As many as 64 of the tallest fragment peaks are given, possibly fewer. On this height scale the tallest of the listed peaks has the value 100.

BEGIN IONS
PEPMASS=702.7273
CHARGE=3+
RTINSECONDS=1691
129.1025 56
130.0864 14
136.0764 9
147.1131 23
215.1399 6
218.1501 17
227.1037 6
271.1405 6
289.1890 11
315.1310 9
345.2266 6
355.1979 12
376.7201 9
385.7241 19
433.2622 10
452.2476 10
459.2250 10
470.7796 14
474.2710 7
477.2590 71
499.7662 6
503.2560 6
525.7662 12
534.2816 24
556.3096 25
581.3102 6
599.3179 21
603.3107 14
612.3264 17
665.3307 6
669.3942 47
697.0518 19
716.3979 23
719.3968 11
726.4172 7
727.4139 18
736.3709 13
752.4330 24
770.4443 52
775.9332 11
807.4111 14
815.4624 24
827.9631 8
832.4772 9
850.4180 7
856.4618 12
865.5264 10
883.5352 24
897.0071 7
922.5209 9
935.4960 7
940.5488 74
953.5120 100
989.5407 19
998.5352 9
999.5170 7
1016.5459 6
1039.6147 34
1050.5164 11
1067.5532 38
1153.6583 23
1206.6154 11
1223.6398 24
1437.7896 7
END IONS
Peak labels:
129.10  y1-18
130.09  y1-17
136.08  Y immonium
147.11  y1
215.14  internal IT
218.15  y2
227.10  internal PE
271.14  internal GVN
289.19  y3
315.13  internal GQE
355.20  internal PEK
376.72  b7-18^2+
385.72  b7^2+
433.26  b8-18^2+
452.25  y4
470.78  b9^2+
477.26  y8^2+
525.77  y9-17^2+
534.28  y9^2+
556.31  b5
599.32  y5
612.33  y11^2+
665.33  internal PEKFY
669.39  b6
697.05  p-17^3+
719.40  y13^2+
727.41  y6
736.37  internal PEKFYA
752.43  b7-18
770.44  b7
775.93  y14^2+
827.96  b15^2+
832.48  y15^2+
856.46  y7
865.53  b8-18
883.54  b8
897.01  y16^2+
935.50  y8-18
940.55  b9
953.51  y8
989.54  y18^2+
1039.61  b10
1050.52  y9-17
1067.55  y9
1153.66  b11
1206.62  y11-17
1223.64  y11
1437.79  y13
Putative peptide: KGQEIITIGVNPEKFYAAK
ID confidence: 99%
PTMs: none
Chemical formula: C97H156N24O28
Monoisotopic mass: 2105.1521 Da
Bonds covered: 17 of 18
Protein's organism: Methanococcus maripaludis
Precursor neutral mass: 2105.160 Da
Residues the ladder does not order: G2-Q3

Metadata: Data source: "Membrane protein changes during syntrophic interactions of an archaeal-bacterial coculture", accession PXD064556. The study's record names Nitratidesulfovibrio vulgaris str. Hildenborough and Methanococcus maripaludis S2. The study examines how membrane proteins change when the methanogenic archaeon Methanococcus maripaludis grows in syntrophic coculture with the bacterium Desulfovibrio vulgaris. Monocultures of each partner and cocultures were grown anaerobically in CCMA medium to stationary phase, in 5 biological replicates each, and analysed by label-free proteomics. Conditions of this sample: treatment: monoculture; material: whole cells; medium: CCMA medium, anaerobic, 37 °C; time: stationary phase. The digest was prepared with trypsin. Instrument and fragmentation method: Orbitrap Exploris 480, HCD.